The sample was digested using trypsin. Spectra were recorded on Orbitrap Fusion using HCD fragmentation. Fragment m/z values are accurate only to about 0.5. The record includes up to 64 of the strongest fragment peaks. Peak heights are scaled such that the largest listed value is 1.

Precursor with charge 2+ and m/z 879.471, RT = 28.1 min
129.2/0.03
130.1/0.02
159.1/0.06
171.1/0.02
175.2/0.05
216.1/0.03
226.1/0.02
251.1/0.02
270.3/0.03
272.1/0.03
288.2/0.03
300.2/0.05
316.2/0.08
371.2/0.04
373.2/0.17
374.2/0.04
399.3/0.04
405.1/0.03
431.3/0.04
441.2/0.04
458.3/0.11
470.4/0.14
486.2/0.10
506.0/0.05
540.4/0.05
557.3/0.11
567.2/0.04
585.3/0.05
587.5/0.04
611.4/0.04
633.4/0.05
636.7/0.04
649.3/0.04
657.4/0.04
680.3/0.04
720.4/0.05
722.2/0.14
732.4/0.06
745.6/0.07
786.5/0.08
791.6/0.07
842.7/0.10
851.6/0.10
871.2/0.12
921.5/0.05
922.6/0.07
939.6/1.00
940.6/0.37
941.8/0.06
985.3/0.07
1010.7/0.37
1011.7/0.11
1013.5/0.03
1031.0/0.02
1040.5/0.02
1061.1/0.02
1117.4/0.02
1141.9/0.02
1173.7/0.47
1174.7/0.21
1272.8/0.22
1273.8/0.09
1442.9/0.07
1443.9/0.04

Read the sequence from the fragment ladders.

Converting the precursor at m/z 879.471 (2+) to neutral mass gives 1756.927 Da.

y ions in order from the C-terminus, measured from water plus a proton (19.018):
y1 175.2: +156.2 = R
y3 431.3: +256.1 = tentatively K/Q + K/Q
y(n) 745.6: +314.3 = a gap that may be K/Q + W (this step gives no order)
y(n) 842.7: +97.1 = P
y(n) 939.6: +96.9 = P
y(n) 1010.7: +71.1 = A
y(n) 1173.7: +163.0 = Y
y(n) 1272.8: +99.1 = V
y(n) 1442.9: +170.1 = a gap that may be A + V, or G + L/I (this step gives no order)
The whole peptide (MH+) lies 315.0 above the last y ion, matching a gap that may be E + W (this step gives no order)

b series, N-terminal residue first, counted from a proton (1.007):
b2 316.2: +315.2 = a gap that may be E + W (this step gives no order)
b3 373.2: +57.0 = G
b4 486.2: +113.0 = L/I
b5 585.3: +99.1 = V
b(n) 1013.5: +428.2 = unidentified residues

These singly charged ions give only part of the sequence: <gap 315.2>GLVYAPP<gap 314.3><gap 256.1>R. Each L may be isoleucine.

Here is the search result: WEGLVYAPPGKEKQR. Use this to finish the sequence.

The gap of 315.2 is WE, calculated 315.122.
The gap of 314.3 is GKE, calculated 314.159.
The gap of 256.1 is KQ, calculated 256.154.
Whole peptide: calculated 1756.926 Da, measured 1756.927.

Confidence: confident, 99%
Identified fragments: y1 at 175.2 | a2 at 288.2 | b2 at 316.2 | b3 at 373.2 | b3+i at 374.2 | y3 at 431.3 | a4 at 458.3 | y8²⁺ at 470.4 | b4 at 486.2 | y9²⁺ at 506.0 | a5 at 557.3 | b5 at 585.3 | y10²⁺ at 587.5 | a6 at 720.4 | y13²⁺ at 722.2 | y6 at 745.6 | y14²⁺ at 786.5 | y7 at 842.7 | y8-H2O at 921.5 | y8-NH3 at 922.6 | y8 at 939.6 | y8+i at 940.6 | y9 at 1010.7 | y9+i at 1011.7 | b9 at 1013.5 | y10 at 1173.7 | y10+i at 1174.7 | y11 at 1272.8 | y11+i at 1273.8 | y13 at 1442.9 | y13+i at 1443.9